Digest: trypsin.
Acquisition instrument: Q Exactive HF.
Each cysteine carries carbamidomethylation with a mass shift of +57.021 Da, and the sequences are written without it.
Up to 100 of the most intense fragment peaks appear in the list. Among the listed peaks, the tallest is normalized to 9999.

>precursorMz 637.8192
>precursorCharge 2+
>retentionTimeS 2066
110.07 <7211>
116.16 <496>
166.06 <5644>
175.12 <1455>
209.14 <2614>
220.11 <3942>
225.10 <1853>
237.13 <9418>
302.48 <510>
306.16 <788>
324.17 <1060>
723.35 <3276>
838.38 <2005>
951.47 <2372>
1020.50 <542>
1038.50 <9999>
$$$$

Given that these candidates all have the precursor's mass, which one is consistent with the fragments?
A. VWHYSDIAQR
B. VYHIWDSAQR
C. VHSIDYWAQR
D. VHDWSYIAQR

Pick C, VHSIDYWAQR. Match counts for b and y ions: 1 for A, 1 for B, 7 for C and 3 for D.

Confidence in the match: 0.99
Matched peaks:
m/z 110.07: immonium H
m/z 175.12: y1
m/z 209.14: a2
m/z 225.10: internal HS
m/z 237.13: b2
m/z 306.16: b3-H2O
m/z 324.17: b3
m/z 723.35: y5
m/z 838.38: y6
m/z 951.47: y7
m/z 1038.50: y8